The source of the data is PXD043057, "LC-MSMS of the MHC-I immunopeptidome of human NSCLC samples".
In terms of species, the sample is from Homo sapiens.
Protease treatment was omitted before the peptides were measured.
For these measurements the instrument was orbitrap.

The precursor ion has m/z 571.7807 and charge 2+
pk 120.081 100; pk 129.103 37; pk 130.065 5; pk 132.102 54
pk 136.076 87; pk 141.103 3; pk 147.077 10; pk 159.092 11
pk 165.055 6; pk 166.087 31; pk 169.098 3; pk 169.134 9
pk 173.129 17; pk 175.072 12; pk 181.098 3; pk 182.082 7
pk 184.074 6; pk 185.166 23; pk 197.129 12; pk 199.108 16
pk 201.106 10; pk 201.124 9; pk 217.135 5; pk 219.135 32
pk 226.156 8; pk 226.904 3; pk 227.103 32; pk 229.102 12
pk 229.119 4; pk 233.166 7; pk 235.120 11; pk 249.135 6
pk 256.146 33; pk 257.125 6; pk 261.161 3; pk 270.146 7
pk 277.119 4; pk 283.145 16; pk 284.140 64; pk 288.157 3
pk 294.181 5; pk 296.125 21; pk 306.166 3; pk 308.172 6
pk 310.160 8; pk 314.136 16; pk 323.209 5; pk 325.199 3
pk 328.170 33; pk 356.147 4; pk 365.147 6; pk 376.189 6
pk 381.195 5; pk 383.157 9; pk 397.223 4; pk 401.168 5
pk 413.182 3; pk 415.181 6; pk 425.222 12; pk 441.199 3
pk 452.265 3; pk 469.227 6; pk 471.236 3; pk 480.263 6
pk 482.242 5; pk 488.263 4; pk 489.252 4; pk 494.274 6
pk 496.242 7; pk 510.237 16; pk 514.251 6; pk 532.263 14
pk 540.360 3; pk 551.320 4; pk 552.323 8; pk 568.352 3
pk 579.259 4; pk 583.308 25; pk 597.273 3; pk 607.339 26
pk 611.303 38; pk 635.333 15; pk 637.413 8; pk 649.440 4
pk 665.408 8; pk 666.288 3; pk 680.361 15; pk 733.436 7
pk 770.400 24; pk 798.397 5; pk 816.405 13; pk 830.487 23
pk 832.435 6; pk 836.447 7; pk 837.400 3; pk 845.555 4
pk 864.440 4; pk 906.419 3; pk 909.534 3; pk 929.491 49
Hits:
1. MPVPWPESSL, 99%
Formula: C53H79N11O15S
Monoisotopic mass: 1141.5478 Da
Precursor mass error: -0.8 ppm
Intensity explained: 21%
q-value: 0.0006
Protein: Transmembrane glycoprotein NMB (GPNMB, Q14956)
Residues: 400-409
Order not shown by the fragments: M1-P2, P6-E7
Peak annotations: 132.102: y1+ | 219.135: y2+ | 306.166: y3+ | 532.263: y5+ | 229.102: b2+ | 328.170: b3+ | 425.222: b4+ | 611.303: b5+ | 837.400: b7+ | 201.124: y2-H2O+ | 288.157: y3-H2O+ | 514.251: y5-H2O+ | 310.160: b3-H2O+ | 906.419: b8-H2O+ | 201.106: a2+ | 583.308: a5+ | 159.092: W immonium